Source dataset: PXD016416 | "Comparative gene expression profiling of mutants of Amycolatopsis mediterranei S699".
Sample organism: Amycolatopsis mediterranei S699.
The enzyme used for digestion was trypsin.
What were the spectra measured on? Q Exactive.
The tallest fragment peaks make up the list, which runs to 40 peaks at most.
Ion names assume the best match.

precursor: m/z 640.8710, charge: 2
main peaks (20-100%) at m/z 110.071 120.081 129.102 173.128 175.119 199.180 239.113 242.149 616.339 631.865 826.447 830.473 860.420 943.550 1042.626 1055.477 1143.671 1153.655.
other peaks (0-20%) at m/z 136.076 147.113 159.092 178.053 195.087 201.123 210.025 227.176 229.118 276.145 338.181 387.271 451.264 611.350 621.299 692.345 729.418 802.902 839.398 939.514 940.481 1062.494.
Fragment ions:
* 175.119 = y1 +R
* 387.271 = y3 +LV
* 616.339 = y6 +GGD
* 729.418 = y7 +L
* 830.473 = y8 +T
* 943.550 = y9 +I
* 1042.626 = y10 +V
* 1143.671 = y11 +T
* 239.113 = b2 +HT
* 338.181 = b3 +V
* 451.264 = b4 +I
* 631.865 = parent-H2O++
* 173.128 = TV-CO internal
* 201.123 = TV internal
* 229.118 = DL internal
* 110.071 = immonium H
Assignment: HTVITLGGDLVR, 99%
Precursor error: +2.0 ppm | Share of listed intensity explained: 62% | Bonds covered: 8 of 11 | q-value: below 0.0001 | Source protein: Fe-S cluster assembly protein SufD (RAM_14385, A0A9R0NVL4) | Neutral mass: 1279.727 Da